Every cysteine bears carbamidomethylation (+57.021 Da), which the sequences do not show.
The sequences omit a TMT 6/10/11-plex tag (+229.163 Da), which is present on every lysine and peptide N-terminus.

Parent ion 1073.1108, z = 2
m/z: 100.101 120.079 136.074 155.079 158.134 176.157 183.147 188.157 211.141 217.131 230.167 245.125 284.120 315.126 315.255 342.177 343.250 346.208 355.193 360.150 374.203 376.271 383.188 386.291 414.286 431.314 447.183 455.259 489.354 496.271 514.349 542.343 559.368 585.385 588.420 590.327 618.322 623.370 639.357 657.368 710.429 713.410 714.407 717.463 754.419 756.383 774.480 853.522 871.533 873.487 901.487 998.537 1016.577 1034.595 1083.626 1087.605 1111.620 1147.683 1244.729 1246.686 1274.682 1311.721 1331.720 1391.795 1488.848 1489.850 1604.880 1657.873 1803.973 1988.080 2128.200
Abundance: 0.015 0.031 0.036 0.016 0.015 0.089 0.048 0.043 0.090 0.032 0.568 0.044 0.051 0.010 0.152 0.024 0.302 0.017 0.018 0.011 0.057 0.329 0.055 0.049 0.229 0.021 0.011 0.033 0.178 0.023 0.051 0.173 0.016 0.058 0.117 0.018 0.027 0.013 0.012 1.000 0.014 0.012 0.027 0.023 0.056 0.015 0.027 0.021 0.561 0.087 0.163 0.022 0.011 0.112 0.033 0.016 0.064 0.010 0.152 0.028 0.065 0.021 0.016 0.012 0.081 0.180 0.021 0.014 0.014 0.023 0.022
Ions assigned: 376.271 = y1, 489.354 = y2, 588.420 = y3, 717.463 = y4, 774.480 = y5, 871.533 = y6, 1034.595 = y7, 1147.683 = y8, 1244.729 = y9, 1391.795 = y10, 1488.848 = y11, 343.250 = b1, 414.286 = b2, 542.343 = b3, 657.368 = b4, 754.419 = b5, 901.487 = b6, 998.537 = b7, 1111.620 = b8, 1274.682 = b9, 853.522 = y6-H2O, 1016.577 = y7-H2O, 639.357 = b4-H2O, 315.255 = a1, 386.291 = a2, 514.349 = a3, 873.487 = a6, 1083.626 = a8, 1246.686 = a9, 155.079 = PG internal, 183.147 = PL-CO internal, 211.141 = PL internal, 217.131 = PF-CO internal, 245.125 = PF internal, 284.120 = PGE internal, 315.126 = AQD internal, 342.177 = PFP internal, 360.150 = DPF internal, 374.203 = PLY internal, 383.188 = PGEV internal, 447.183 = YPGE internal, 455.259 = PFPL internal, 496.271 = PGEVL internal, 618.322 = PFPLY internal, 120.079 = imm. F, 136.074 = imm. Y, 230.167 = whole tag
Peptide candidates:
* LAQDPFPLYPGEVLK - 0.99
Calculated mass: 2144.2287 Da
Matched intensity: 88%
Measured neutral mass: 2144.207 Da
Order not shown by the fragments: none

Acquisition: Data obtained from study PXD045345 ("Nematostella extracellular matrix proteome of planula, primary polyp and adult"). Origin (species): Nematostella vectensis. The study defines the extracellular matrix proteome (matrisome) of the sea anemone Nematostella vectensis and how it changes across life stages. Decellularized mesoglea from planula larvae (3 dpf), primary polyps (10 dpf) and adults was analysed in biological triplicates by TMT9plex quantitative proteomics with high pH fractionation. Conditions of this sample: material: decellularized mesoglea (extracellular matrix). Proteolysis was carried out with trypsin. Acquisition was done on Q Exactive.